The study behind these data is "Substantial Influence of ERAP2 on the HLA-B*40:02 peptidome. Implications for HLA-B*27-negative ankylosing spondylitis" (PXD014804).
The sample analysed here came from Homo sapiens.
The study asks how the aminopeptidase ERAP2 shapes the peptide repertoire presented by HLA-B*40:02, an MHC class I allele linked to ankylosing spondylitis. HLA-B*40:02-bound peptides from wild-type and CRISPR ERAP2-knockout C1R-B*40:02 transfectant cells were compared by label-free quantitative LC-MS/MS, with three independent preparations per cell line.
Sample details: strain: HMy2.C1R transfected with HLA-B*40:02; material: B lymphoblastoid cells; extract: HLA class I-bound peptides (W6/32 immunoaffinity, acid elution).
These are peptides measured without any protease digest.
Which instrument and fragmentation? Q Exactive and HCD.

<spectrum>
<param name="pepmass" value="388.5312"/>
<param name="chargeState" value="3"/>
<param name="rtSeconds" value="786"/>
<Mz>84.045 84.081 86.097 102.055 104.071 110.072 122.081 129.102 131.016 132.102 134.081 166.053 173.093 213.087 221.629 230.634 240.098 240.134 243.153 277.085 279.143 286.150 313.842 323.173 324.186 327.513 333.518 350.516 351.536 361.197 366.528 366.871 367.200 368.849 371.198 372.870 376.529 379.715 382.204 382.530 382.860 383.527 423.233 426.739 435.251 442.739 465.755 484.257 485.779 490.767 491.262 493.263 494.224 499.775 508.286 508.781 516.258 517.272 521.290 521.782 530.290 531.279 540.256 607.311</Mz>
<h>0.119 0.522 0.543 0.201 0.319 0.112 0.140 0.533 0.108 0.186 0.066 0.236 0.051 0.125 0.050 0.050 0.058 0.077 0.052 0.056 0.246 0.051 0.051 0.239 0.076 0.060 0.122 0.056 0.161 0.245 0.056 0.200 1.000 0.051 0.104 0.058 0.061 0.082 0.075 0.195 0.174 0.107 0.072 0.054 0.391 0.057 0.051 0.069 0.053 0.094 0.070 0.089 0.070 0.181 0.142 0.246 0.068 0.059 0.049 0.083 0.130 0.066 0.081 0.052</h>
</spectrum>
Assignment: RERDIAKEM(ox) 99%
Modifications: oxidation on M9
Molecular formula: C46H82N16O17S
Mass error: -4.0 ppm
Intensity explained: 47%
Bonds covered: 6 of 8
From protein: THO complex subunit 2 (THOC2, Q8NI27)
Residues the ladder does not order: R1-E2, A6-K7
Fragment ions:
166.053	y1
494.224	y4
607.311	y5
286.150	b2
221.629	b3 2+
279.143	b4 2+
435.251	b7 2+
499.775	b8 2+
277.085	y2-H2O
540.256	b4-NH3
426.739	b7-NH3 2+
490.767	b8-H2O 2+
491.262	b8-NH3 2+
367.200	precursor-CH4SO 3+
382.530	precursor-H2O 3+
382.860	precursor-NH3 3+
84.045	Imm-E-H2O
84.081	Imm-K-NH3
86.097	Imm-L/I
102.055	Imm-E